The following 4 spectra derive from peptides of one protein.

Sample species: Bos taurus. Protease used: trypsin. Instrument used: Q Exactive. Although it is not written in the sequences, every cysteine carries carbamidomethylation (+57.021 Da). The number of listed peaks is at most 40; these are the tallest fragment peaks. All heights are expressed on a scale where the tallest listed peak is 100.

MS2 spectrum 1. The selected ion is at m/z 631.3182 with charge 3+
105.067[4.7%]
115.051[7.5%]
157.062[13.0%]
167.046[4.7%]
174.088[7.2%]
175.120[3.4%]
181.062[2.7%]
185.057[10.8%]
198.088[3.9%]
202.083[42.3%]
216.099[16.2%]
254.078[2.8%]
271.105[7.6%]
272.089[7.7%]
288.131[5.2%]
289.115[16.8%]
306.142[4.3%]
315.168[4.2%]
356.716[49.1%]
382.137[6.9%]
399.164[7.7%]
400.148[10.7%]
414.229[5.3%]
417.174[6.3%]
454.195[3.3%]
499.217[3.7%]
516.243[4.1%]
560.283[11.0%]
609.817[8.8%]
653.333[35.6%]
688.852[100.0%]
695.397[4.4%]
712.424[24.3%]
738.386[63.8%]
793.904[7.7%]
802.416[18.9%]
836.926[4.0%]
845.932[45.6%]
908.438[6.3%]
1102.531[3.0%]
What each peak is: 175.120: y1 +R | 712.424: y6 | 356.716: y6²⁺ | 414.229: y7²⁺ +D | 560.283: y9²⁺ +YE | 609.817: y10²⁺ +V | 653.333: y11²⁺ +S | 688.852: y12²⁺ +A | 738.386: y13²⁺ +V | 802.416: y14²⁺ +Q | 845.932: y15²⁺ +S | 202.083: b2 +SN | 289.115: b3 +S | 417.174: b4 +Q | 516.243: b5 +V | 695.397: y6-NH3 | 1102.531: y9-NH3 | 793.904: y14-NH3²⁺ | 836.926: y15-H2O²⁺ | 185.057: b2-NH3 | 271.105: b3-H2O | 272.089: b3-NH3 | 399.164: b4-H2O | 400.148: b4-NH3 | 499.217: b5-NH3 | 174.088: a2 | 198.088: int. SQ-H2O | 216.099: int. SQ | 315.168: int. SQV
Candidate: SNSQVASVYEDPNRLGR
Confidence: 0.99

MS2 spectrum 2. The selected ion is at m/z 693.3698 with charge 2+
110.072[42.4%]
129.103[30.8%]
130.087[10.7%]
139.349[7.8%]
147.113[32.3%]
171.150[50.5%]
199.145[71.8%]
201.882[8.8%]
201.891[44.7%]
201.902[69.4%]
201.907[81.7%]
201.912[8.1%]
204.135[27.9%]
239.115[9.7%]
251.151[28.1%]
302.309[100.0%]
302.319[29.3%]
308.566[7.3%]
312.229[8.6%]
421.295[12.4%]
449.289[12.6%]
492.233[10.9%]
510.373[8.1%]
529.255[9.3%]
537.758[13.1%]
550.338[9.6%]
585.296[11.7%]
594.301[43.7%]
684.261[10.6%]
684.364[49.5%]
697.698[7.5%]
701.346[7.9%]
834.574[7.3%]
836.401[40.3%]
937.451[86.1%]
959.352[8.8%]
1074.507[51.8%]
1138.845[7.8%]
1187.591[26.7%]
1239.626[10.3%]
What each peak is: 147.113: y1 +K | 492.233: y4 +ESE | 836.401: y7 +SKE | 937.451: y8 +T | 1074.507: y9 +H | 537.758: y9²⁺ | 1187.591: y10 +L | 594.301: y10²⁺ | 199.145: b2 +VV | 312.229: b3 +L | 449.289: b4 +H | 550.338: b5 +T | 1239.626: b11 | 129.103: y1-H2O | 130.087: y1-NH3 | 585.296: y10-H2O²⁺ | 171.150: a2 | 421.295: a4 | 684.364: prec-H2O²⁺ | 239.115: int. HT | 251.151: int. LH | 110.072: H immonium
Candidate: VVLHTSKEESEK
Confidence: 0.99

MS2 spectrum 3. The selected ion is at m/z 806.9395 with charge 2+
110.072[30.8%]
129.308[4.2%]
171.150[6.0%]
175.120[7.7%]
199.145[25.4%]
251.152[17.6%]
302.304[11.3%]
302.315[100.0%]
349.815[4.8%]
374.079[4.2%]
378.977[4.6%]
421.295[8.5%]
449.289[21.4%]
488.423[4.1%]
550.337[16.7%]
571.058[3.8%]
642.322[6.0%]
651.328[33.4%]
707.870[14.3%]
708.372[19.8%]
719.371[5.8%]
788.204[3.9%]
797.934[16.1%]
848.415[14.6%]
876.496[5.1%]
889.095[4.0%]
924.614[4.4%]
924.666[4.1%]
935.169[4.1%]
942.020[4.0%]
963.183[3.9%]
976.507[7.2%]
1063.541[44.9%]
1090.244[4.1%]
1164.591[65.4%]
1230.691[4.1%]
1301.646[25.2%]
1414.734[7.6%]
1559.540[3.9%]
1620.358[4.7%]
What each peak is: 175.120: y1 +R | 719.371: y6 | 848.415: y7 +E | 976.507: y8 +K | 1063.541: y9 +S | 1164.591: y10 +T | 1301.646: y11 +H | 651.328: y11²⁺ | 1414.734: y12 +L | 707.870: y12²⁺ | 199.145: b2 +VV | 449.289: b4 +LH | 550.337: b5 +T | 642.322: y11-H2O²⁺ | 876.496: b8-H2O | 171.150: a2 | 421.295: a4 | 797.934: prec-H2O²⁺ | 251.152: int. LH | 110.072: H immonium | 708.372: y12²⁺ 13C
Candidate: VVLHTSKEESEKAR
Confidence: 0.99

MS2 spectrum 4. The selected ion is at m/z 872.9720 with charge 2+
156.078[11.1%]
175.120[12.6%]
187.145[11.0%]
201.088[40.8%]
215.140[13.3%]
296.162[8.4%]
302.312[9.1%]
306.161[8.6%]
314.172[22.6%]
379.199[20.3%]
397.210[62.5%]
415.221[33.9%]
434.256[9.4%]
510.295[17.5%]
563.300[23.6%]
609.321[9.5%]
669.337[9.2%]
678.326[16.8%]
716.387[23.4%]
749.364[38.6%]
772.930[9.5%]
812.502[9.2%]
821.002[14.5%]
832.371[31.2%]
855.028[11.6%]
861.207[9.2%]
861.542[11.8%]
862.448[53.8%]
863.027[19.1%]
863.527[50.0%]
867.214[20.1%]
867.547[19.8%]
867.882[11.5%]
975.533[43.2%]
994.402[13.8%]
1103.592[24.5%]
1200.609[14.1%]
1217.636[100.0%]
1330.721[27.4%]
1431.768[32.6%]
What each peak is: 175.120: y1 +R | 306.161: y2 +M | 434.256: y3 +K | 563.300: y4 +E | 678.326: y5 +D | 749.364: y6 +A | 862.448: y7 +L | 975.533: y8 +L | 1103.592: y9 +Q | 1217.636: y10 +N | 609.321: y10²⁺ | 1330.721: y11 +I | 1431.768: y12 +T | 716.387: y12²⁺ | 772.930: y13²⁺ +I | 201.088: b2 +EA | 314.172: b3 +I | 415.221: b4 +T | 1200.609: y10-NH3 | 296.162: b3-H2O | 397.210: b4-H2O | 510.295: b5-H2O | 187.145: int. IT-CO | 215.140: int. IT
Candidate: EAITINQLLADEKMR
Confidence: 0.99

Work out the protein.
Protein-arginine deiminase (PADI6, A0AAA9TGP5).

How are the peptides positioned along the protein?
VVLHTSKEESEK (198-209), VVLHTSKEESEKAR (198-211), SNSQVASVYEDPNRLGR (333-349), EAITINQLLADEKMR (536-550).

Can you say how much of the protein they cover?
The protein has 688 residues and they cover 46 of them (7%).